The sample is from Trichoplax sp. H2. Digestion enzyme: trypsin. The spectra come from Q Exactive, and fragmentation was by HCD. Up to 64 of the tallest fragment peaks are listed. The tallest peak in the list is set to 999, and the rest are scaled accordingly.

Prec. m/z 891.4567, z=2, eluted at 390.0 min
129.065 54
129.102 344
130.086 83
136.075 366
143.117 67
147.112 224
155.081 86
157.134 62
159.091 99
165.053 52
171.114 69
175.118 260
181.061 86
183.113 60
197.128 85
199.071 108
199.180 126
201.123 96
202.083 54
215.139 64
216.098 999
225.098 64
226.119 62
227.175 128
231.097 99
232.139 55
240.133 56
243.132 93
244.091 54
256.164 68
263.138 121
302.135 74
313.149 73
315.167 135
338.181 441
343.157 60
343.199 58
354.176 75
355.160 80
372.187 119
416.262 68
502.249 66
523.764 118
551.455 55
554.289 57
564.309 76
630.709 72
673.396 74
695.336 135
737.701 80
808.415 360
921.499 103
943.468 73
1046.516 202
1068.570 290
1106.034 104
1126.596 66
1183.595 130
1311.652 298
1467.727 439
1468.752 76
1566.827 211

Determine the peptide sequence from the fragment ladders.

The 2+ precursor ion, m/z 891.4567, has neutral mass 1780.899 Da.

y ions read from the C-terminal end; the starting point is water plus a proton (19.018):
y1 175.118: +156.100 = R
y2 338.181: +163.063 = Y
y? 695.336: +357.155 = a gap (residues unknown)
y? 808.415: +113.079 = L/I
y? 921.499: +113.084 = L/I
y? 1068.570: +147.071 = F
y? 1183.595: +115.025 = D
y? 1311.652: +128.057 = Q
y? 1467.727: +156.075 = maybe G + V; order not shown
Step from the last y ion to MH+: 314.18 = maybe K + W; order not shown

b ladder, read from the N-terminal end, beginning with a proton (1.007):
b2 216.098: +215.091 = maybe N + T, or Q + S; order not shown
b3 315.167: +99.069 = V
b4 372.187: +57.020 = G

Across the two ladders, b 372.187 to the complement of y 1311.652: 99.07 = V

The steps fix (215.091 Da)VGVQDFLL(357.155 Da)YR, where a mass stands for residues that they leave open. Read L as L or I.

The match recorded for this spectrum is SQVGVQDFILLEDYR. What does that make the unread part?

The gap of 215.091 is SQ, calculated 215.091.
The gap of 357.155 is LED, calculated 357.154.
Its calculated mass is 1780.900 Da, and the precursor gives 1780.899.

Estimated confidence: confident, 99%
Fragment matches: 216.098 [b2], 338.181 [y2], 1467.727 [y12], 136.075 [imm Y], 808.415 [y6], 1311.652 [y10], 1068.570 [y8], 175.118 [y1], 1566.827 [y13], 315.167 [b3], 695.336 [y5], 1183.595 [y9], 227.175 [internal IL], 199.180 [internal IL-CO], 372.187 [b4], 199.071 [b2-NH3], 921.499 [y7], 243.132 [internal LE], 355.160 [b4-NH3], 354.176 [b4-H2O], 256.164 [internal VGV], 215.139 [internal LE-CO], 244.091 [internal QD]